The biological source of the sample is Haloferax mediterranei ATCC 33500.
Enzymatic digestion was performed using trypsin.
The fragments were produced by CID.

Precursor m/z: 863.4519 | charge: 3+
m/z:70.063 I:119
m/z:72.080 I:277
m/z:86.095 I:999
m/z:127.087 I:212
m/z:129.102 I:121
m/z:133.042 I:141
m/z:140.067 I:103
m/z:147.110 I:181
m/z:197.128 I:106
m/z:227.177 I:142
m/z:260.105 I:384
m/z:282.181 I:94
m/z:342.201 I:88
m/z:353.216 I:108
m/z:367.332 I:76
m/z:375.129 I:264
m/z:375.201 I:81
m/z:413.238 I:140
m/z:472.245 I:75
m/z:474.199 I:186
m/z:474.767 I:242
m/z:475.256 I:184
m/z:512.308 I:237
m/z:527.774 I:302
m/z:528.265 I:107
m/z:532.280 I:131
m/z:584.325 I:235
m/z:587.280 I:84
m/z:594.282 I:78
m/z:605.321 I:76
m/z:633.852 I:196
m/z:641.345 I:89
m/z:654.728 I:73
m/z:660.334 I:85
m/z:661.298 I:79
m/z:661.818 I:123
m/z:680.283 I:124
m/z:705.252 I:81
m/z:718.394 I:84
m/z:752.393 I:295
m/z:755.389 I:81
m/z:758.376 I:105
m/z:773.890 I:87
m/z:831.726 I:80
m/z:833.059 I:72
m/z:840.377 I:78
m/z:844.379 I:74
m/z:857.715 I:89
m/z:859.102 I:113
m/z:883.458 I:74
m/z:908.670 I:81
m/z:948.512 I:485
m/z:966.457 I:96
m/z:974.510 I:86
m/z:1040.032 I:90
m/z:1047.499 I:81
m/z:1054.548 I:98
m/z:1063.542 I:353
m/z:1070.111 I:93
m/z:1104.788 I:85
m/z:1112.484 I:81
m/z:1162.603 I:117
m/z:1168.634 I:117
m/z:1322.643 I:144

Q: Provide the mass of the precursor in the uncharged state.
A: 2587.334 Da, the result of (m/z minus 1.00728) times 3.

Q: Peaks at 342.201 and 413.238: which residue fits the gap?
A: Delta = 71.037; match: alanine (A) (residue mass 71.037).

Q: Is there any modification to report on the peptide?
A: Affirmative: carbamylation on K10 and carbamidomethylation on C13.

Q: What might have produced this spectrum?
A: LLDAVENGAK(+43.01)LVC(+57.02)VDPVFTNTAAK, probability 90%

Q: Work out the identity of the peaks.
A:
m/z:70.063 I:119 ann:immonium P
m/z:72.080 I:277 ann:immonium V
m/z:86.095 I:999 ann:immonium L/I
m/z:127.087 I:212 ann:?
m/z:129.102 I:121 ann:y1-H2O
m/z:133.042 I:141 ann:immonium C(cam)
m/z:140.067 I:103 ann:?
m/z:147.110 I:181 ann:y1
m/z:197.128 I:106 ann:int(PV)
m/z:227.177 I:142 ann:b2
m/z:260.105 I:384 ann:int(VC(+57.02))
m/z:282.181 I:94 ann:?
m/z:342.201 I:88 ann:b3
m/z:353.216 I:108 ann:?
m/z:367.332 I:76 ann:?
m/z:375.129 I:264 ann:int(C(+57.02)VD)
m/z:375.201 I:81 ann:?
m/z:413.238 I:140 ann:b4
m/z:472.245 I:75 ann:?
m/z:474.199 I:186 ann:int(VC(+57.02)VD)
m/z:474.767 I:242 ann:y9 2+
m/z:475.256 I:184 ann:?
m/z:512.308 I:237 ann:b5
m/z:527.774 I:302 ann:b10 2+
m/z:528.265 I:107 ann:?
m/z:532.280 I:131 ann:y10 2+
m/z:584.325 I:235 ann:b11 2+
m/z:587.280 I:84 ann:?
m/z:594.282 I:78 ann:?
m/z:605.321 I:76 ann:y6
m/z:633.852 I:196 ann:b12 2+
m/z:641.345 I:89 ann:b6
m/z:654.728 I:73 ann:?
m/z:660.334 I:85 ann:int(PVFTNT)
m/z:661.298 I:79 ann:?
m/z:661.818 I:123 ann:y12 2+
m/z:680.283 I:124 ann:?
m/z:705.252 I:81 ann:?
m/z:718.394 I:84 ann:?
m/z:752.393 I:295 ann:y7
m/z:755.389 I:81 ann:b7
m/z:758.376 I:105 ann:?
m/z:773.890 I:87 ann:?
m/z:831.726 I:80 ann:?
m/z:833.059 I:72 ann:?
m/z:840.377 I:78 ann:?
m/z:844.379 I:74 ann:?
m/z:857.715 I:89 ann:?
m/z:859.102 I:113 ann:?
m/z:883.458 I:74 ann:b9
m/z:908.670 I:81 ann:?
m/z:948.512 I:485 ann:y9
m/z:966.457 I:96 ann:?
m/z:974.510 I:86 ann:y18 2+
m/z:1040.032 I:90 ann:?
m/z:1047.499 I:81 ann:?
m/z:1054.548 I:98 ann:b10
m/z:1063.542 I:353 ann:y10
m/z:1070.111 I:93 ann:?
m/z:1104.788 I:85 ann:?
m/z:1112.484 I:81 ann:?
m/z:1162.603 I:117 ann:y11
m/z:1168.634 I:117 ann:?
m/z:1322.643 I:144 ann:y12

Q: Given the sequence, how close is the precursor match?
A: Error +0.9 ppm vs. calculated m/z 863.4511.

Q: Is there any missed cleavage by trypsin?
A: Missed cleavages: none.

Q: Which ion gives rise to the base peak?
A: m/z 86.095 = immonium L/I; the immonium ion of leucine or isoleucine.

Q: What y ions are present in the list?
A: y1, y6, y7, y9, y10, y11, y12 and y18.